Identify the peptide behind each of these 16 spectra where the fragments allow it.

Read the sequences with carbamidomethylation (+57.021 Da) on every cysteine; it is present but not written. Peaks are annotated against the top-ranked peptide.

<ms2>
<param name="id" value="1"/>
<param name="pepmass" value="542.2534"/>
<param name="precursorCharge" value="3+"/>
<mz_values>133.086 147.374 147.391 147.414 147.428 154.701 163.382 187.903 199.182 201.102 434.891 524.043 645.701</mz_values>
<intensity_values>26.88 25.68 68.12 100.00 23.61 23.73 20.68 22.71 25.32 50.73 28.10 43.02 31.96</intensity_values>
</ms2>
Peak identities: no assignments
Possible sequences: none found

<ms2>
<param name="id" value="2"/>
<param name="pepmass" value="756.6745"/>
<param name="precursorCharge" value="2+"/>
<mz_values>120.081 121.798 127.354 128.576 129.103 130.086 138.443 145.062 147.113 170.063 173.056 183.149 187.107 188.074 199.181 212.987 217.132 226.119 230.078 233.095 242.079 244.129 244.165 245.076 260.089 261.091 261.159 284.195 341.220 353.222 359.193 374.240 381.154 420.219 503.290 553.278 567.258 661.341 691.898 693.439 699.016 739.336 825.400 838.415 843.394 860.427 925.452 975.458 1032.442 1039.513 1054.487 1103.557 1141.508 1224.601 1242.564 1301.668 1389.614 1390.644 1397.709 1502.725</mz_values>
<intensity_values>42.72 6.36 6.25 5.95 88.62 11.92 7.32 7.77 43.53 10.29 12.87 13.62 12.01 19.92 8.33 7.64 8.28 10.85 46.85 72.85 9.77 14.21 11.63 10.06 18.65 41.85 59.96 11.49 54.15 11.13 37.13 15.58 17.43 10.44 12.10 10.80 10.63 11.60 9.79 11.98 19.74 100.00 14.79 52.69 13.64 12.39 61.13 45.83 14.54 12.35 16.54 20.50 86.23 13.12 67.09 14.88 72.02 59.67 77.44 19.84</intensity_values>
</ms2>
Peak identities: no assignments
Possible sequences: unknown

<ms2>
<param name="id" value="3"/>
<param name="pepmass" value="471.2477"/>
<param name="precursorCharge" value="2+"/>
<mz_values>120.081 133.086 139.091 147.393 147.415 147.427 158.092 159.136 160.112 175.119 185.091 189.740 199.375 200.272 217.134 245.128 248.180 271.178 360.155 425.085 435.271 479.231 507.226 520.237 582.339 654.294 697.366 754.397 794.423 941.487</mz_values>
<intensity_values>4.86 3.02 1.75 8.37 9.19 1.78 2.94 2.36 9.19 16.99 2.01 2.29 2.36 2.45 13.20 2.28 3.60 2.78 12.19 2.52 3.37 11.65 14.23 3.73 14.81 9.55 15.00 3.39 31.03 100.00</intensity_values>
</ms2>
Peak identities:
175.12  y1
435.27  y3
582.34  y4
360.16  b3
507.23  b4
654.29  b5
158.09  y1-NH3
271.18  y2-NH3
479.23  a4
941.49  prec
120.08  imm F
Possible sequences:
1. (+42.01)-M(+15.99)GIFFLR (20%)
2. (+42.01)-M(+15.99)GLFFLR (20%)
Mass alone cannot separate the I and L versions.

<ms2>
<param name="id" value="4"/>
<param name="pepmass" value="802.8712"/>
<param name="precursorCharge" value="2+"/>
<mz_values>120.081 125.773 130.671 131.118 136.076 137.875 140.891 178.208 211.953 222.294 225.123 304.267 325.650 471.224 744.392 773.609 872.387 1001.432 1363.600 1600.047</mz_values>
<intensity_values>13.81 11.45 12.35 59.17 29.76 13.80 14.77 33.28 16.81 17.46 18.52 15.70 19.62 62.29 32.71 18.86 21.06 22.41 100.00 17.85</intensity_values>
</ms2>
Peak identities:
471.22  y4
872.39  y7
1363.60  y12
1001.43  y8-H2O
225.12  b2-NH3
120.08  imm F
Possible sequences:
1. LQGSAEFSQWHTDV (60%)

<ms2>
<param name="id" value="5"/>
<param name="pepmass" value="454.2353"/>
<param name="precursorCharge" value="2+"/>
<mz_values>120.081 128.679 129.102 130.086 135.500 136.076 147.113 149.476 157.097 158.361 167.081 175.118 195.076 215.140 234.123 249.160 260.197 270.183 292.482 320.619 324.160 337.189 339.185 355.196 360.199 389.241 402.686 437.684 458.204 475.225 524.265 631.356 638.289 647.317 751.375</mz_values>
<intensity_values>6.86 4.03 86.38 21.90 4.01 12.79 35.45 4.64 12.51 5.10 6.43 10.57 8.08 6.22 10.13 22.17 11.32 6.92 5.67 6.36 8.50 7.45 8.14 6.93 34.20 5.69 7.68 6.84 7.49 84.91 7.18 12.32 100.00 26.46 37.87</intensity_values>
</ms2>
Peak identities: no assignments
Possible sequences: none found

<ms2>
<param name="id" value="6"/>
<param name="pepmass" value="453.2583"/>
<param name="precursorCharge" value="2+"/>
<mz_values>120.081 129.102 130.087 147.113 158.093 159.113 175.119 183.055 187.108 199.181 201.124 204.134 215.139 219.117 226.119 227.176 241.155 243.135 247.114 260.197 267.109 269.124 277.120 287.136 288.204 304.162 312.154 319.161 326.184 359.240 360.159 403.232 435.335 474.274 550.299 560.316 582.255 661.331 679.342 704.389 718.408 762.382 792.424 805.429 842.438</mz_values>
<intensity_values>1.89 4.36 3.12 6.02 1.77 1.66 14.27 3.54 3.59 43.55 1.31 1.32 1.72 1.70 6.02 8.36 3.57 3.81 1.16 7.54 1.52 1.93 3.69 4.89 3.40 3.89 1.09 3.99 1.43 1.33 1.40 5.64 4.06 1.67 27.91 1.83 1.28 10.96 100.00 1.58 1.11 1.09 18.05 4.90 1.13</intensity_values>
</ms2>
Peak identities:
175.12  y1
304.16  y2
403.23  y3
550.30  y4
679.34  y5
792.42  y6
227.18  b2
158.09  y1-NH3
287.14  y2-NH3
661.33  y5-H2O
199.18  a2
215.14  int IE-CO
243.14  int IE
277.12  int EF
120.08  imm F
Possible sequences:
1. LIEFVER (98%)
Mods: none | Molecular formula: C42H68N10O12 | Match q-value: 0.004 | Protein match: 10-formyltetrahydrofolate dehydrogenase (LOC113502774, A0A7E5WHS5) | Species: Trichoplusia ni | Order taken from the database: none

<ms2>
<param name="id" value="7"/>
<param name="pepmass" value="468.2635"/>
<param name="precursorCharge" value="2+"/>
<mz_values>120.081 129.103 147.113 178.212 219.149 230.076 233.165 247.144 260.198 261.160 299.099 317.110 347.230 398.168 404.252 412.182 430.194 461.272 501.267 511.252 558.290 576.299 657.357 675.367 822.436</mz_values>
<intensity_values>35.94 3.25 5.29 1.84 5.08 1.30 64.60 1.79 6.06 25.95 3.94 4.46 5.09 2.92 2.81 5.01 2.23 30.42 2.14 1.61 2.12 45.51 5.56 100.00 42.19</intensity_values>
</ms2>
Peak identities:
147.11  y1
260.20  y2
347.23  y3
404.25  y4
461.27  y5
576.30  y6
675.37  y7
822.44  y8
261.16  b2
129.10  y1-H2O
558.29  y6-H2O
657.36  y7-H2O
233.17  a2
219.15  int FV-CO
230.08  int DGG
247.14  int FV
317.11  int DGGS
120.08  imm F
Possible sequences:
1. LFVDGGSLK (99%)
Mods: none | Molecular formula: C43H70N10O13 | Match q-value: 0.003 | Protein match: Purple acid phosphatase (LOC113495569, A0A7E5VP75) | Species: Trichoplusia ni | Order taken from the database: none

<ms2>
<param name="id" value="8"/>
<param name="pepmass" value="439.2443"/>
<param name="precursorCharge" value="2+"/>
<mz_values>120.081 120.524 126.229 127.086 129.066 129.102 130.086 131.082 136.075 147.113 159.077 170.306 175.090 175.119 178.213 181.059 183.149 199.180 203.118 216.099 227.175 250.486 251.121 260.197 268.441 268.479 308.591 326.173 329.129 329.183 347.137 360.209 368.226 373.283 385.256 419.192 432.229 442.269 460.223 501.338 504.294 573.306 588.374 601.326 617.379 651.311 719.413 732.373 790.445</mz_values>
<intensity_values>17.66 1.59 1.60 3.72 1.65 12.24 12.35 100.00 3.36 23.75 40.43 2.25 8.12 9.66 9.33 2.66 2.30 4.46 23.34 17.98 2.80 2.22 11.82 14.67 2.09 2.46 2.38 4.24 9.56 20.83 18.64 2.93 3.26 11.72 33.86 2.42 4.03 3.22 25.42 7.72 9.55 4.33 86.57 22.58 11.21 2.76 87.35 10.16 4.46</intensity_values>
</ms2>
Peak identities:
147.11  y1
260.20  y2
373.28  y3
501.34  y4
588.37  y5
719.41  y6
360.21  y6^2
790.45  y7
159.08  b2
129.10  y1-H2O
130.09  y1-NH3
131.08  a2
199.18  int LI-CO
216.10  int SQ
227.18  int LI
329.13  int MSQ-H2O
329.18  int SQL
347.14  int MSQ
442.27  int SQLI
460.22  int MSQL
Possible sequences:
1. SAMSQLIK (99%)
Mods: none | Molecular formula: C37H68N10O12S | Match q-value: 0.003 | Protein match: Protein IWS1 homolog isoform X1 (LOC113506777, A0A7E5WYS7) | Species: Trichoplusia ni | Order taken from the database: none

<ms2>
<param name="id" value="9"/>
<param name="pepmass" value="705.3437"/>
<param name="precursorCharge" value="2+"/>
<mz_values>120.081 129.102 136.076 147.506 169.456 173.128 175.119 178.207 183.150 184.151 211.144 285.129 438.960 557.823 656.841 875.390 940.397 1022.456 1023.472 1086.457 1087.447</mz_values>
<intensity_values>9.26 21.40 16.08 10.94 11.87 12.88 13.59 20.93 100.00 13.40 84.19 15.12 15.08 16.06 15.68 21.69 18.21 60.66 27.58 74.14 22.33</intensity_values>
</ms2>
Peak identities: no assignments
Possible sequences: unassigned

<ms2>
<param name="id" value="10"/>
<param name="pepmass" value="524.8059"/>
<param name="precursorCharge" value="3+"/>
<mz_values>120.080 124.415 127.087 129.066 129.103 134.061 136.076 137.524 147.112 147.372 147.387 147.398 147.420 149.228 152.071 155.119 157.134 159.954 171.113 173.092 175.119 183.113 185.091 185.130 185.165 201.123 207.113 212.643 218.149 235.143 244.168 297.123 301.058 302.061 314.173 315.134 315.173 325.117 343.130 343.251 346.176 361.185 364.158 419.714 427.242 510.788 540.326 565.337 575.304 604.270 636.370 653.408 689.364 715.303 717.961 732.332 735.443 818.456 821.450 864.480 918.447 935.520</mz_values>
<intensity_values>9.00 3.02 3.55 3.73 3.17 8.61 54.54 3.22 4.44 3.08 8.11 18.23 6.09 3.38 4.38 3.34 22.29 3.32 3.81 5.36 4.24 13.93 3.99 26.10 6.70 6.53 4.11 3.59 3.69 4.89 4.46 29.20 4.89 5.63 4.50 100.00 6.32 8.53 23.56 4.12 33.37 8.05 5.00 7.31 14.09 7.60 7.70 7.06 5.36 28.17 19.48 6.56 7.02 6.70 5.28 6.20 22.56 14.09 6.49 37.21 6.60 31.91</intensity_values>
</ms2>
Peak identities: no assignments
Possible sequences: none found

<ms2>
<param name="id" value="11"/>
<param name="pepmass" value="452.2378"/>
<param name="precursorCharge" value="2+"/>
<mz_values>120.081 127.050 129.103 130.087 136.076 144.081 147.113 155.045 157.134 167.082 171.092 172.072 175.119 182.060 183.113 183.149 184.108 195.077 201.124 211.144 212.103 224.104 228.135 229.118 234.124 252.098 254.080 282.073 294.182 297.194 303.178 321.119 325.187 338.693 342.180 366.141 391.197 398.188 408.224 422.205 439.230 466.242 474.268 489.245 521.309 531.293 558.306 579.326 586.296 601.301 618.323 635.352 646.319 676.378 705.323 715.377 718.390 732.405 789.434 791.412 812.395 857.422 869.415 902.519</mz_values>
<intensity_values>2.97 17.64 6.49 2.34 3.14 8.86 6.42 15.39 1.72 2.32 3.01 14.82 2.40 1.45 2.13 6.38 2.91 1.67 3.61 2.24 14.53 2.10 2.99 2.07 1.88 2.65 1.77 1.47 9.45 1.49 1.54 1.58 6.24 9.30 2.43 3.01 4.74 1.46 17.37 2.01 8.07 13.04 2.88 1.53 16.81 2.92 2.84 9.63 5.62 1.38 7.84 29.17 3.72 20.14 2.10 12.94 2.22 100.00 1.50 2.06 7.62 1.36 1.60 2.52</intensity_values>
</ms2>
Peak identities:
147.11  y1
294.18  y2
408.22  y3
521.31  y4
635.35  y5
732.41  y6
172.07  b2
129.10  y1-H2O
130.09  y1-NH3
391.20  y3-NH3
618.32  y5-NH3
715.38  y6-NH3
155.05  b2-NH3
252.10  b3-NH3
366.14  b4-NH3
184.11  int NP-CO
212.10  int NP
228.14  int NI
325.19  int PNI
342.18  int NIN
439.23  int NPNI
489.25  int NINF
586.30  int PNINF
120.08  imm F
Possible sequences:
1. GNPNINFK (98%)
Mods: none | Molecular formula: C40H62N12O12 | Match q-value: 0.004 | Protein match: Regucalcin (LOC113500261, A0A7E5W7X7) | Species: Trichoplusia ni | Order taken from the database: G1-N2

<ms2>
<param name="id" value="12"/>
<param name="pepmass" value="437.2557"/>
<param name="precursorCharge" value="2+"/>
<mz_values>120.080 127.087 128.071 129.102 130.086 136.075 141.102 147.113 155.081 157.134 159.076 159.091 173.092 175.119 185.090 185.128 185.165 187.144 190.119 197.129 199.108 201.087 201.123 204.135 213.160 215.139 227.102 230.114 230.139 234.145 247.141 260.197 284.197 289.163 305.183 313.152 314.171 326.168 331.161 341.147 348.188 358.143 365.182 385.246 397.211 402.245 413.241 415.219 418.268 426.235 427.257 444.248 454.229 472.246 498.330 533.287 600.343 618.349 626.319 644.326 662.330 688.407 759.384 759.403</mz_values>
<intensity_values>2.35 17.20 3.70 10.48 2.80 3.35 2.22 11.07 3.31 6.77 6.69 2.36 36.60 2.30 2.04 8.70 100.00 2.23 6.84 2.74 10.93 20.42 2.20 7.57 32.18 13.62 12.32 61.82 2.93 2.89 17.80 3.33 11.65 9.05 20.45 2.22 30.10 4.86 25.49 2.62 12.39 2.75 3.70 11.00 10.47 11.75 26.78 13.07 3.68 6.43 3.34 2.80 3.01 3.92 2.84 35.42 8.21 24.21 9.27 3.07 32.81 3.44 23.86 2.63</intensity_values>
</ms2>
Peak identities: no assignments
Possible sequences: no reliable match

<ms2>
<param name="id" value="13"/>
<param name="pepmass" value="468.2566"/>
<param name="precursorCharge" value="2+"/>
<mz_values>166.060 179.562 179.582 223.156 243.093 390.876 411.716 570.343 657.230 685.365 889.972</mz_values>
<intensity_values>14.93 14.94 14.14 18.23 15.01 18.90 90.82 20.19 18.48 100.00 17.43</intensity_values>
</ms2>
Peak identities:
570.34  y5
685.37  y6
411.72  y7^2
223.16  a2
Possible sequences:
1. LHDNPALR (85%)
Mods: none | Molecular formula: C40H66N14O12 | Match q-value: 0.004 | Protein match: Cryptochrome-1-like isoform X1 (LOC113492690, A0A7E5VCR5) | Species: Trichoplusia ni | Order taken from the database: N4-R8

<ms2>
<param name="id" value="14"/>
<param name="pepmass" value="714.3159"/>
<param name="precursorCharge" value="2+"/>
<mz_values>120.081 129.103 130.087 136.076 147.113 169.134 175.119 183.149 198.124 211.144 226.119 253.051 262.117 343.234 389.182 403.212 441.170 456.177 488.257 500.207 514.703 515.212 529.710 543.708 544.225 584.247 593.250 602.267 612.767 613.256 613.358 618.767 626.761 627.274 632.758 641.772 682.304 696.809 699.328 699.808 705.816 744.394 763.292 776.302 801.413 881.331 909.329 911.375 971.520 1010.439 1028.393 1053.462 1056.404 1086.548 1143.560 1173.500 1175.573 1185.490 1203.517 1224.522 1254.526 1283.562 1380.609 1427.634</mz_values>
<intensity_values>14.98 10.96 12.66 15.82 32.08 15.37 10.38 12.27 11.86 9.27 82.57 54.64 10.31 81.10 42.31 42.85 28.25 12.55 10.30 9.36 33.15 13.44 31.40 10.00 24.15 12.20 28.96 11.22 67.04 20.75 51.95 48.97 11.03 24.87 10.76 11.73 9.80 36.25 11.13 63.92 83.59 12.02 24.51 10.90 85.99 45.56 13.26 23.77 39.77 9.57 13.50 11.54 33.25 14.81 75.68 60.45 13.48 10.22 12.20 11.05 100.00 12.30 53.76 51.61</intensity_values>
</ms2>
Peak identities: no assignments
Possible sequences: unidentified

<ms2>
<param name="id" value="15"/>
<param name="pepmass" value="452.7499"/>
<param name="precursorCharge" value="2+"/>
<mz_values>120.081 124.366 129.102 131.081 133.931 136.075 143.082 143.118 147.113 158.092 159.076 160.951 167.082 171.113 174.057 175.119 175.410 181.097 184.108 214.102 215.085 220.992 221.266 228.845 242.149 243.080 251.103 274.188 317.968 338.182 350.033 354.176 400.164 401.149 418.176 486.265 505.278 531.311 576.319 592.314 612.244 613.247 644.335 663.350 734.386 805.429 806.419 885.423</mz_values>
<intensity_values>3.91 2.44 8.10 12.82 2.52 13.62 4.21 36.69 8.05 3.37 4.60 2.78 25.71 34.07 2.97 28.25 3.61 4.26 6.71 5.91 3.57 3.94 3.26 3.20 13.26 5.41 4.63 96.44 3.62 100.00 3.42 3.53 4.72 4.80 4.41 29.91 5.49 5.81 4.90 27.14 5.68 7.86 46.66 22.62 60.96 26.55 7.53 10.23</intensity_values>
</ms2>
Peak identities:
147.11  y1
505.28  y4
592.31  y5
663.35  y6
734.39  y7
805.43  y8
171.11  b2
242.15  b3
129.10  y1-H2O
143.12  a2
418.18  int ASMQ
Possible sequences:
1. VAAASMQVK (95%)
Mods: none | Molecular formula: C38H69N11O12S | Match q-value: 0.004 | Order taken from the database: M6-V8

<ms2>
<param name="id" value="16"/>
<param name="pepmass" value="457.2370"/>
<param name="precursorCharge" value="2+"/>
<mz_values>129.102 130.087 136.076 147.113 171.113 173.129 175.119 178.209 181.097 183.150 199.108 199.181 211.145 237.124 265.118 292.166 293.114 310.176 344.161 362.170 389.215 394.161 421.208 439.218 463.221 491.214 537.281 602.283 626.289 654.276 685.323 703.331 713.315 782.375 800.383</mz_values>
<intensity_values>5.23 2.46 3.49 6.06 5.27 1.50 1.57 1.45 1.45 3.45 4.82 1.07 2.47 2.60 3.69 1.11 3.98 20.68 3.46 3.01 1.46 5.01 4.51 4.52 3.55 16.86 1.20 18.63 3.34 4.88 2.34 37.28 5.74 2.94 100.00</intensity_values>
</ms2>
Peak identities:
147.11  y1
310.18  y2
439.22  y3
602.28  y4
703.33  y5
800.38  y6
211.15  b2
129.10  y1-H2O
130.09  y1-NH3
292.17  y2-H2O
421.21  y3-H2O
685.32  y5-H2O
782.38  y6-H2O
183.15  a2
171.11  int PT-CO
181.10  int PT-H2O
199.11  int PT
237.12  int TY-CO
265.12  int TY
293.11  int YE
344.16  int PTY-H2O
362.17  int PTY
394.16  int TYE
491.21  int PTYE
654.28  int PTYEY
136.08  imm Y
Possible sequences:
1. IPTYEYK (98%)
Mods: none | Molecular formula: C44H64N8O13 | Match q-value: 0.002 | Order taken from the database: none

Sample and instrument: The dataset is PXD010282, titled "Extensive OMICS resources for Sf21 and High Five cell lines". Organisms in this study: Spodoptera frugiperda and Trichoplusia ni. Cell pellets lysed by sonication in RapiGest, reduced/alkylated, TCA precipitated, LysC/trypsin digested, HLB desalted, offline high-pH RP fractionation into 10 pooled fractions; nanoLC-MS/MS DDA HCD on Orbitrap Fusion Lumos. Cleaved with trypsin. Charge deconvolution was applied to those fragments whose charge was readable.